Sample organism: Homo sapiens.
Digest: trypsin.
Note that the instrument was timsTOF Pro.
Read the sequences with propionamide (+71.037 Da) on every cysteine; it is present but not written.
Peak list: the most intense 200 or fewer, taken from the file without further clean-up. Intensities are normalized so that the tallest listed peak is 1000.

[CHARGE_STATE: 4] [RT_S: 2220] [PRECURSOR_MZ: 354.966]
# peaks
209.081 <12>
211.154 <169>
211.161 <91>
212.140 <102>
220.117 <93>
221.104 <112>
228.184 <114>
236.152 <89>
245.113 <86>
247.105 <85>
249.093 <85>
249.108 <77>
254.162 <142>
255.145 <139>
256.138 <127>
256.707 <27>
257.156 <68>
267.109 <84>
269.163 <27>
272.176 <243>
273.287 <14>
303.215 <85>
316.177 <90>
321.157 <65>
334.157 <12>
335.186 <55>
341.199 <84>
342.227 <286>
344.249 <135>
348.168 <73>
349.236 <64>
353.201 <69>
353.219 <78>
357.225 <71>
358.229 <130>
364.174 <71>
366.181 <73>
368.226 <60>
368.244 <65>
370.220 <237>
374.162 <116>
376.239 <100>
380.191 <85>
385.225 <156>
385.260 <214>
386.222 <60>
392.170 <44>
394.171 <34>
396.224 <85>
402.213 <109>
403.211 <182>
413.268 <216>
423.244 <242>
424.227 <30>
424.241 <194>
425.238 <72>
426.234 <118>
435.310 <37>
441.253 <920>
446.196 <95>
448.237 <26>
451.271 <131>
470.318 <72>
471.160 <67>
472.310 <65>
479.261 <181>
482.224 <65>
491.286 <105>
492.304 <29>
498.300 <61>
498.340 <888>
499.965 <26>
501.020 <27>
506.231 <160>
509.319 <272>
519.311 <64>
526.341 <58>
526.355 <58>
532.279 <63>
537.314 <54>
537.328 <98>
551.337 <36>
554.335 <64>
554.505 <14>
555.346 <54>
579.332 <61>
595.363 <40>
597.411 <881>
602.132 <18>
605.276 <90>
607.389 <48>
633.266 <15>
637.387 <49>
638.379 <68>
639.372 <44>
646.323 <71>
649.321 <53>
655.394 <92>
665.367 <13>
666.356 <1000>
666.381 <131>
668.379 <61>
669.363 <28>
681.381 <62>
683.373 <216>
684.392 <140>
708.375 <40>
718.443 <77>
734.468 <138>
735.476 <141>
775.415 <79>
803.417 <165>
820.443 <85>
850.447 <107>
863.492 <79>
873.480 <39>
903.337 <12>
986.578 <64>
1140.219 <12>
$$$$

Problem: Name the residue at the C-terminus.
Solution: Arginine, symbol R.

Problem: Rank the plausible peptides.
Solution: RVNAIEHVIIPR
Certainty: 99%

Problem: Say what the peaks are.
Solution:
a2: 228.184
y2-H2O: 254.162
y2-NH3: 255.145
int. EH: 267.109
b5-NH3(2+): 269.163
y2: 272.176
a3: 342.227
y3-NH3: 368.226
b3: 370.220
int. IEH: 380.191
y3: 385.260
b7-NH3(2+): 402.213
b4-H2O: 423.244
b4-NH3: 424.227
b4: 441.253
int. IEHV: 479.261
y4: 498.340
b5-NH3: 537.314
b5: 554.335
y5: 597.411
b6-H2O: 665.367
b6-NH3: 666.356
b6: 683.373
y6: 734.468
b7-NH3: 803.417
b7: 820.443

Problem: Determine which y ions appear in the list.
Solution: y2, y3, y4, y5 and y6.

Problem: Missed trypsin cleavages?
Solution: 1 altogether: after R1.